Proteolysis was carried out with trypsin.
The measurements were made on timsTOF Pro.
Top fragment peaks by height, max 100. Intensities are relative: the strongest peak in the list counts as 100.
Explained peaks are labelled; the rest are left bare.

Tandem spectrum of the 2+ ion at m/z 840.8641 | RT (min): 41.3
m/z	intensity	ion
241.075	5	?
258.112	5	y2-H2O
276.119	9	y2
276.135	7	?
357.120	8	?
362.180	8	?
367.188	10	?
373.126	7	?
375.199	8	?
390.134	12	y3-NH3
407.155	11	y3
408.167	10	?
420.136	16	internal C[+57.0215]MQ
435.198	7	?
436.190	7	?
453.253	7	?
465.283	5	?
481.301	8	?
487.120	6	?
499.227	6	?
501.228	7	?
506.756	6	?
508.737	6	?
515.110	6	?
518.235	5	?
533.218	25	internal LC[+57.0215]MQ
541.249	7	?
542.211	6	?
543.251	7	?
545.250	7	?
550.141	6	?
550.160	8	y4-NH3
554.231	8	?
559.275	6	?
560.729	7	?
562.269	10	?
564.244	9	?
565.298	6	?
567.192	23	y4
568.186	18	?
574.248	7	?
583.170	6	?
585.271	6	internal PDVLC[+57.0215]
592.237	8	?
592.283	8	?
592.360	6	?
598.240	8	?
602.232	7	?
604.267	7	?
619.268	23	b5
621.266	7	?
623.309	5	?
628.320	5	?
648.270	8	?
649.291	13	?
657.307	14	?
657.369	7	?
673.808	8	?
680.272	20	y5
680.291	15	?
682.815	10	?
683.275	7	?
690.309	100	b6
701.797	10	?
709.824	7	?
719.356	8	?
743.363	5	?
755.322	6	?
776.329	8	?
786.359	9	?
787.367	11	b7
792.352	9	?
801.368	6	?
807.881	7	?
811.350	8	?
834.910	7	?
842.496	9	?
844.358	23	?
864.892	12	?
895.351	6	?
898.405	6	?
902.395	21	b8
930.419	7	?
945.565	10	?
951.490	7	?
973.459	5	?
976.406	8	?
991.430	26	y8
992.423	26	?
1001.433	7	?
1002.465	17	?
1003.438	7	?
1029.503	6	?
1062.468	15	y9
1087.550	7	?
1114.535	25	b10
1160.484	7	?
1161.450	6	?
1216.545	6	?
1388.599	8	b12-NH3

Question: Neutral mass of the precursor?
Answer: Neutral mass = 2 × (m/z − 1.00728) = 1679.714 Da.

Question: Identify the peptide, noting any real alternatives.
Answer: FVDEQAPDVLC[+57.0215]MQE
Confidence: 99%
Alternative assignments: none close

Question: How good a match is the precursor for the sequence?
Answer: Compared with the calculated m/z (840.8658), the error amounts to -2.1 ppm.

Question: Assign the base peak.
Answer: The peak at m/z 690.309 is the ion b6, which here means the first 6 residues (FVDEQA), charge 1+.

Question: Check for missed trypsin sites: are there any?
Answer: None.